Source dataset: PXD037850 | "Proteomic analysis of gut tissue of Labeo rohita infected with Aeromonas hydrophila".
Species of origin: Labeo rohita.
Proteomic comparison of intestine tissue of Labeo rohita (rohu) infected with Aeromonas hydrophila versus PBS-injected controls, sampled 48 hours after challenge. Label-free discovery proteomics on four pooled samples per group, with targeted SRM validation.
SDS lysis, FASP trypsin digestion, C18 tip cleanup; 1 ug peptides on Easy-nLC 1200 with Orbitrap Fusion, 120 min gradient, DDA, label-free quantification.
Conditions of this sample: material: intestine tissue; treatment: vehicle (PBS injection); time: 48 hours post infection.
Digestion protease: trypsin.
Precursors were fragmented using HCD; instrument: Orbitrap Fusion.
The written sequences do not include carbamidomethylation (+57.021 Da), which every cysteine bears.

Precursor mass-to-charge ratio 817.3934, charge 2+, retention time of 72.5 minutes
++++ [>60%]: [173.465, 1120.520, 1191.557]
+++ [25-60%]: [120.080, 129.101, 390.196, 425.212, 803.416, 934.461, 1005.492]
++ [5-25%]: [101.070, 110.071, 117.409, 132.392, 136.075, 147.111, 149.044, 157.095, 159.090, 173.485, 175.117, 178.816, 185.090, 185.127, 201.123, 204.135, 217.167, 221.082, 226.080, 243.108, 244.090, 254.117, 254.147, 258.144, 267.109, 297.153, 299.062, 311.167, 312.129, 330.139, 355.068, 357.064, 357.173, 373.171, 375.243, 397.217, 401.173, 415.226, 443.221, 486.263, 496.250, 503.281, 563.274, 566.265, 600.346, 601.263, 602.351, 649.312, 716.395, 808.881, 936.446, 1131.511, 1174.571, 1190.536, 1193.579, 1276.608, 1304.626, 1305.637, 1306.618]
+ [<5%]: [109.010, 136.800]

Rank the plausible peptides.
1. AGGGSLADAMSNVINEK - high

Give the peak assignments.
101.070	a2
129.101	y1-H2O
147.111	y1
185.127	LA internal
201.123	SL internal
226.080	NE-H2O internal
243.108	b4
244.090	NE internal
258.144	y2-H2O
312.129	b5-H2O
330.139	b5
357.173	INE internal
373.171	y3-NH3
390.196	y3
415.226	a6
425.212	b6-H2O
443.221	b6
486.263	y4-NH3
496.250	b7-H2O
503.281	y4
602.351	y5
716.395	y6
803.416	y7
808.881	precursor-NH3²⁺
934.461	y8
1005.492	y9
1120.520	y10
1131.511	b13
1191.557	y11
1304.626	y12
1305.637	y12+i

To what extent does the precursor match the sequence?
Calculated m/z: 817.3961; error: -3.4 ppm.

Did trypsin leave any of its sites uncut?
None.

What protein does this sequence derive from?
Type I cytoskeletal 47 kDa-like isoform X1 (ROHU_037179, A0A498M162), residues 125 to 141.

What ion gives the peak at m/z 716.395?
The signal at m/z 716.395 is annotated y6: the last 6 residues (NVINEK), charge 1+.